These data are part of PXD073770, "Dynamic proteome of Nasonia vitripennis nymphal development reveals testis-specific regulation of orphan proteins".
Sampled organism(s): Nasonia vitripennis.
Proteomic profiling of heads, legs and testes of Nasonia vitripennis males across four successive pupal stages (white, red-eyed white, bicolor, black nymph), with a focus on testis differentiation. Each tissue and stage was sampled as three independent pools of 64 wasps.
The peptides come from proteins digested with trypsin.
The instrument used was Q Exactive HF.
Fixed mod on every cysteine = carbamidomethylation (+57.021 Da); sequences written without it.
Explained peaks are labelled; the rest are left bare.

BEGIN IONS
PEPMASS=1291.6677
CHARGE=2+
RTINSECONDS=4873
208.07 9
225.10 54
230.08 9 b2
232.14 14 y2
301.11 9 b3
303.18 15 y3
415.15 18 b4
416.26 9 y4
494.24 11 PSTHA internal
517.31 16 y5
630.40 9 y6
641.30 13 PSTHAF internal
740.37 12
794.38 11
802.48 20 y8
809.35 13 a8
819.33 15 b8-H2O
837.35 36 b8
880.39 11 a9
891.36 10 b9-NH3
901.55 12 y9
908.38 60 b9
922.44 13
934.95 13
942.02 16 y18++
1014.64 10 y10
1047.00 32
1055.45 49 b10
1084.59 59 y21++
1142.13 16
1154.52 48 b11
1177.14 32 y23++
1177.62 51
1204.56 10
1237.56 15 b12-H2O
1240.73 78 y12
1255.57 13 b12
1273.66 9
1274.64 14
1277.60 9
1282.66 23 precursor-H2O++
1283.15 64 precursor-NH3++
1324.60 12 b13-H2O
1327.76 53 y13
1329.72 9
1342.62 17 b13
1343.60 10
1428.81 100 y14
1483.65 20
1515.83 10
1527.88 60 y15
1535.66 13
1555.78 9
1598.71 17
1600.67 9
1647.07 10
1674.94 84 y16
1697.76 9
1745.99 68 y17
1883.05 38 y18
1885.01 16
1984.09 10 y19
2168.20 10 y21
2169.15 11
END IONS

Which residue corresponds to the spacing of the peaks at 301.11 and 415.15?
It works out to 114.04, which fits asparagine (N) (residue mass 114.04).

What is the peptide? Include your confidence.
1. NDANPSTHAFVTSPELVTALTLAGR: 0.99

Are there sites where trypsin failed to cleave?
No, none.

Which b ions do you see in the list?
b2, b3, b4, b8, b9, b10, b11, b12 and b13.

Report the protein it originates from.
Aconitate hydratase, mitochondrial (A0A7M7IW42), residues 486 to 510.

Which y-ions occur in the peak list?
y2, y3, y4, y5, y6, y8, y9, y10, y12, y13, y14, y15, y16, y17, y18, y19, y21 and y23.